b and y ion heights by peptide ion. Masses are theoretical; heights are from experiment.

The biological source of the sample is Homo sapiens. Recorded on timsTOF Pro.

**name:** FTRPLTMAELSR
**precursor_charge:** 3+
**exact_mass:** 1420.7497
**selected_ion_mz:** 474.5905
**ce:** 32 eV
mass/charge;relative abundance;Annotation
262.151;99;y2
504.278;64;y4
575.315;59;y5
587.324;76;y10 2+
615.361;46;b5
637.848;100;y11 2+
706.355;60;y6
716.409;63;b6
847.449;74;b7

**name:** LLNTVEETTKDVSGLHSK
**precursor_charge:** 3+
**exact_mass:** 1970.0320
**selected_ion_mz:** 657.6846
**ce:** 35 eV
mass/charge;relative abundance;Annotation
227.175;55;b2
541.309;53;y5
628.341;68;y6
651.338;72;y12 2+
670.377;41;b6
715.860;60;y13 2+
715.872;69;b13 2+
727.410;37;y7
765.394;100;y14 2+
815.918;53;y15 2+
842.437;12;y8
872.939;64;y16 2+
929.481;65;y17 2+
970.532;7;y9
1071.579;54;y10
1172.627;53;y11

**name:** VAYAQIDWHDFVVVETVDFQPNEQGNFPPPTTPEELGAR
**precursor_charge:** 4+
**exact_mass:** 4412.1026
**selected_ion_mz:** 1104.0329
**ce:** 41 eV
mass/charge;relative abundance;Annotation
416.262;70;y4
533.272;32;b5
632.830;65;y12 2+
646.356;54;b6
673.812;42;b11 2+
771.400;74;y7
772.880;100;b13 2+
822.414;65;b14 2+
973.495;17;y9
1025.995;74;y19 2+
1044.507;41;b18 2+
1118.042;35;b19 2+
1163.559;64;y21 2+
1167.600;43;y11
1264.653;17;y12
1270.606;44;y23 2+
1575.236;14;b27 2+

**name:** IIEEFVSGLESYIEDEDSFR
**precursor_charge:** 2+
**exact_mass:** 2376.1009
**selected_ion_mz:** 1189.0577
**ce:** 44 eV
mass/charge;relative abundance;Annotation
485.261;89;b4
524.246;32;y4
632.329;62;b5
653.289;100;y5
731.397;57;b6
768.316;56;y6
875.451;55;b8
897.358;61;y7
988.535;73;b9
1010.443;45;y8
1173.506;46;y9
1260.538;32;y10
1559.686;32;y13

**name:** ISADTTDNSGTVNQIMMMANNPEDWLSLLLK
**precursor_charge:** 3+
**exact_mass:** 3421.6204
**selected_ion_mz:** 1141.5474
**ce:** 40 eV
mass/charge;relative abundance;Annotation
373.281;43;y3
573.397;100;y5
607.345;49;y10 2+
686.481;83;y6
721.388;60;y12 2+
905.385;32;b9
962.406;7;b10
1162.522;33;b12
1213.683;53;y10
1276.565;70;b13

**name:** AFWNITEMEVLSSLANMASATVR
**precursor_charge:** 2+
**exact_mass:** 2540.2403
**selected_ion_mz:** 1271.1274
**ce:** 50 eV
mass/charge;relative abundance;Annotation
533.304;87;y5
604.341;30;y6
632.319;35;b5
733.367;40;b6
849.425;35;y8
920.462;100;y9
1120.578;14;y11
1122.492;79;b9

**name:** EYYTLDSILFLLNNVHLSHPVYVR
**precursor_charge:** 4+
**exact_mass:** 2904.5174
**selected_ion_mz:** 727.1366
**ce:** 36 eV
mass/charge;relative abundance;Annotation
274.187;70;y2
293.113;57;b2
429.235;47;y7 2+
437.251;82;y3
456.177;22;b3
554.307;87;y9 2+
633.372;82;y5
660.862;61;y11 2+
670.308;31;b5
717.884;69;y12 2+
770.431;43;y6
774.426;50;y13 2+
785.335;35;b6
830.968;66;y14 2+
857.463;39;y7
872.367;61;b7
904.502;100;y15 2+
961.044;91;y16 2+
970.547;36;y8
985.451;53;b8
1017.586;45;y17 2+
1061.102;47;y18 2+
1107.606;41;y9
1118.615;43;y19 2+
1206.674;25;y10
1320.717;34;y11
1547.844;63;y13